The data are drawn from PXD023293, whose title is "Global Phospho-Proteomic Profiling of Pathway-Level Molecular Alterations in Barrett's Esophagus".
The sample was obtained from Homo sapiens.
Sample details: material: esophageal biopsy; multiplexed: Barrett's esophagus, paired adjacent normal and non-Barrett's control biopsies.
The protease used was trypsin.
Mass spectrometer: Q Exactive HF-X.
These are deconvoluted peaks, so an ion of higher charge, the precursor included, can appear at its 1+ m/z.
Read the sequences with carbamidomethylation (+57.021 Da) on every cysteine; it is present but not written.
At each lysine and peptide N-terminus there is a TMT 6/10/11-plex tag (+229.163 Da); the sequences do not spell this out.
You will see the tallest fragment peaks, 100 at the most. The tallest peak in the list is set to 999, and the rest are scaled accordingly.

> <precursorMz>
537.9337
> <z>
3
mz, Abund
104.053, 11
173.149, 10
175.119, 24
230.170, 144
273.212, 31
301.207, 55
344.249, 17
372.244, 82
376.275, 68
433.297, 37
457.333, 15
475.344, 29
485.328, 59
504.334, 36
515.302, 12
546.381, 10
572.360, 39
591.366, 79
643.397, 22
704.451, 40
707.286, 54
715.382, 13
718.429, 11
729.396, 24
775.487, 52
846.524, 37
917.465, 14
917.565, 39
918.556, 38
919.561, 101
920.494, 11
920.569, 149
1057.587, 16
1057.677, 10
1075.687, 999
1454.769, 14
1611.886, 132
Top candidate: SDCDMNNAVK
Est. probability: 90%
Mods: only the fixed ones
Theoretical neutral mass: 1610.7798 Da
Error: -0.3 ppm
Explained intensity: 14%
Bond coverage: 4 of 9
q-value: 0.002
Source protein: 4-trimethylaminobutyraldehyde dehydrogenase (ALDH9A1, P49189)
Protein positions: 265-274
Organism: Homo sapiens
Precursor neutral mass: 1610.779 Da
Cleavage: one end was not made by the enzyme
Order not shown by the fragments: S1-D4, M5-N7
Ion assignments: imm. M = 104.053; cleaved tag = 230.170; y1+ = 376.275; y2-H2O+ = 457.333; y2+ = 475.344; y3+ = 546.381; y4-NH3+ = 643.397; b4+ = 707.286